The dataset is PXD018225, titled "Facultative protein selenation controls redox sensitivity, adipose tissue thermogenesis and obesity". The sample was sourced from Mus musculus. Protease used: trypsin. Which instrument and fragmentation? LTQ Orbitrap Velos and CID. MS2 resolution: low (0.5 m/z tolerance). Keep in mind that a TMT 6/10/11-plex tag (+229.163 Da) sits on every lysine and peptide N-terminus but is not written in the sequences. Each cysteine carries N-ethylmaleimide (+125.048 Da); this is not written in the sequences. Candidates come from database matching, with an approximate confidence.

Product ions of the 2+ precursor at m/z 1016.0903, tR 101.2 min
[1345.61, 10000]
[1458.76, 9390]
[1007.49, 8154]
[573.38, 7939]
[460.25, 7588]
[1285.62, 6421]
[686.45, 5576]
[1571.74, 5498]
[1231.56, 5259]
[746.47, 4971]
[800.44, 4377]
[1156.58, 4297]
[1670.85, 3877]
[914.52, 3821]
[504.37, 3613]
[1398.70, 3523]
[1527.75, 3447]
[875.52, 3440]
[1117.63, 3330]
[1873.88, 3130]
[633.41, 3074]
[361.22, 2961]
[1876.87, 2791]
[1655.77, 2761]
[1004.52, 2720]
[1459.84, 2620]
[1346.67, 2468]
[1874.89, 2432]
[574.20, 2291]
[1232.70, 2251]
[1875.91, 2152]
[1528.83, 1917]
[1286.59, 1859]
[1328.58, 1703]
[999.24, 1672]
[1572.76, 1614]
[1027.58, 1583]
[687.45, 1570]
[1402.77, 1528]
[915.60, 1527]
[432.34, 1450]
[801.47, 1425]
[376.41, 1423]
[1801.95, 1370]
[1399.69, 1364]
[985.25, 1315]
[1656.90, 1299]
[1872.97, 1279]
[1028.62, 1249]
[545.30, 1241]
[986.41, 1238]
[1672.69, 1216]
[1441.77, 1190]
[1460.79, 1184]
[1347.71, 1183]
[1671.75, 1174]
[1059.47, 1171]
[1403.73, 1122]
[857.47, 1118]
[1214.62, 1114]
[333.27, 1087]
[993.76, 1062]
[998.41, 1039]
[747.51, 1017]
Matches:
#1 MVILNNLEELEQK, probability 0.99
Mods: only the fixed ones
Chemical formula: C84[13C]8H157N19[15N]2O27S
Precursor mass error: +8.5 ppm
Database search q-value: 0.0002
Source protein: Pleckstrin homology-like domain family B member 2 (Phldb2, Q8K1N2)
Position in protein: 591-603
Taxon: Mus musculus
Order taken from the database: none
Fragment matches: {"333.27": "a1+", "361.22": "b1+", "376.41": "y1+", "432.34": "a2+", "460.25": "b2+", "504.37": "y2+", "545.30": "a3+", "573.38": "b3+", "574.20": "b3+ isotope", "633.41": "y3+", "686.45": "b4+", "687.45": "b4+ isotope", "746.47": "y4+", "747.51": "y4+ isotope", "800.44": "b5+", "801.47": "b5+ isotope", "857.47": "y5-H2O+", "875.52": "y5+", "914.52": "b6+", "915.60": "b6+ isotope", "1004.52": "y6+", "1007.49": "prec-H2O++", "1027.58": "b7+", "1028.62": "b7+ isotope", "1117.63": "y7+", "1156.58": "b8+", "1214.62": "y8-NH3+", "1231.56": "y8+", "1232.70": "y8+ isotope", "1285.62": "b9+", "1286.59": "b9+ isotope", "1328.58": "y9-NH3+", "1345.61": "y9+", "1346.67": "y9+ isotope", "1398.70": "b10+", "1399.69": "b10+ isotope", "1441.77": "y10-NH3+", "1458.76": "y10+", "1459.84": "y10+ isotope", "1527.75": "b11+", "1528.83": "b11+ isotope", "1571.74": "y11+", "1572.76": "y11+ isotope", "1655.77": "b12+", "1656.90": "b12+ isotope", "1670.85": "y12+", "1671.75": "y12+ isotope"}